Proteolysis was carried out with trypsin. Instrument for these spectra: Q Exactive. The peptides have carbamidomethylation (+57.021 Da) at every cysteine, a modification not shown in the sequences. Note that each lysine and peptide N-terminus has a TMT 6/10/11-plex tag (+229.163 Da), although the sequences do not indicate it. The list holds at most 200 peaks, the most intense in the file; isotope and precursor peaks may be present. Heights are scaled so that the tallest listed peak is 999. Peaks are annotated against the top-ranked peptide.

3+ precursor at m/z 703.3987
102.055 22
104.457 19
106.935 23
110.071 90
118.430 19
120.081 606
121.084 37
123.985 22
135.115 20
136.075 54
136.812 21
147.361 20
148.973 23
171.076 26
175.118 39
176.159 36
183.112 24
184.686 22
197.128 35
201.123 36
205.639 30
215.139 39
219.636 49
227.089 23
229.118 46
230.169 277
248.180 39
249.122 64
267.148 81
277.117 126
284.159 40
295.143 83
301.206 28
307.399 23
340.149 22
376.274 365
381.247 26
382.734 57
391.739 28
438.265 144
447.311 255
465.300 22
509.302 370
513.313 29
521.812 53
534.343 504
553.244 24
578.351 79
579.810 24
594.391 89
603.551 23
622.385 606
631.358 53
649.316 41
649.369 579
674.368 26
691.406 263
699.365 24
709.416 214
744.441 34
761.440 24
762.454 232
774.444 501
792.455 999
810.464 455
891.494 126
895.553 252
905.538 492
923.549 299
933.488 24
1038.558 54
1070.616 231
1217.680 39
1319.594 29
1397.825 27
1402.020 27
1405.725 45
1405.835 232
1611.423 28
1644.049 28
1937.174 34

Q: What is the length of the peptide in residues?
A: Residue count: 15.

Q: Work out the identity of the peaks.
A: 376.27 y1; 447.31 y2; 534.34 y3; 649.37 y4; 762.45 y5; 891.49 y6; 1038.56 y7; 301.21 b1; 438.27 b2; 219.64 b2^2+; 509.30 b3; 622.39 b4; 709.42 b5; 810.46 b6; 923.55 b7; 1070.62 b8; 1217.68 b9; 631.36 y4-H2O; 744.44 y5-H2O; 691.41 b5-H2O; 792.46 b6-H2O; 905.54 b7-H2O; 594.39 a4; 895.55 a7; 183.11 int LS-H2O; 197.13 int TL-H2O; 201.12 int LS; 215.14 int TL; 229.12 int ID; 249.12 int FE-CO; 267.15 int FF-CO; 277.12 int FE; 295.14 int FF; 102.06 Imm-E; 110.07 Imm-H; 120.08 Imm-F; 230.17 intact tag; 121.08 Imm-F isotope

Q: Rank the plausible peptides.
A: AHALSTLFFEIDSAK (near certain, 99%)

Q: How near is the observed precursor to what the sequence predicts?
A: m/z calculated: 703.3979. Resulting error: +1.1 ppm.

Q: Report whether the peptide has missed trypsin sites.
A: No missed cleavages.

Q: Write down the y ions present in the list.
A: y1, y2, y3, y4, y5, y6 and y7.

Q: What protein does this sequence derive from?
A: Uncharacterized protein (NEMVEDRAFT_v1g222660, A7T5M4), residues 242 to 256 (not unique: other genes encoding it, 1).